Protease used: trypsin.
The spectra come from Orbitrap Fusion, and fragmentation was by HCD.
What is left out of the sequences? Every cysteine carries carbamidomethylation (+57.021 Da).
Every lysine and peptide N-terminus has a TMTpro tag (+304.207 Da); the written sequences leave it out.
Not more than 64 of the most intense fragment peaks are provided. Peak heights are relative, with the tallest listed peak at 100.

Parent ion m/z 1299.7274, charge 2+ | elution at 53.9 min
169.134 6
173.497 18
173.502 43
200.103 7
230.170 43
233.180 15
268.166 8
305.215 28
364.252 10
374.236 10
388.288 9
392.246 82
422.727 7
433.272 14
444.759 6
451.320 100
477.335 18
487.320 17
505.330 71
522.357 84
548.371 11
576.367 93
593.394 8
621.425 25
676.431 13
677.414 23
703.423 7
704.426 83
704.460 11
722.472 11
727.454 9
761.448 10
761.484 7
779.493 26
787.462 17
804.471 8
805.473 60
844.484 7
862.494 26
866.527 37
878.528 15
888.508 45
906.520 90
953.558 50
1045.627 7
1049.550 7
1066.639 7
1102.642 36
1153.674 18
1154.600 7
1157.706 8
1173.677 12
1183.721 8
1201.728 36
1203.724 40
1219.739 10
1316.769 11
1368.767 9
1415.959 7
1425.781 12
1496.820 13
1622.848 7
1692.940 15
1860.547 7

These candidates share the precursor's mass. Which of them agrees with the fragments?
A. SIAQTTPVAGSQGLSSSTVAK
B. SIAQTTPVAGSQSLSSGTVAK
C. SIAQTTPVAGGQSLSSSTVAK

Answer: B

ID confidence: almost certain
Fragment ions: 200.103 internal AQ; 268.166 internal PVA; 305.215 intact tag; 364.252 a1; 392.246 b1; 451.320 y1; 477.335 a2; 487.320 b2-H2O; 505.330 b2; 522.357 y2; 548.371 a3; 576.367 b3; 621.425 y3; 676.431 a4; 704.426 b4; 704.460 y4-H2O; 722.472 y4; 761.484 y5-H2O; 779.493 y5; 787.462 b5-H2O; 805.473 b5; 866.527 y6; 878.528 a6; 888.508 b6-H2O; 906.520 b6; 953.558 y7; 1066.639 y8; 1102.642 b8; 1153.674 y9; 1173.677 b9; 1368.767 y11; 1425.781 y12; 1496.820 y13; 1692.940 y15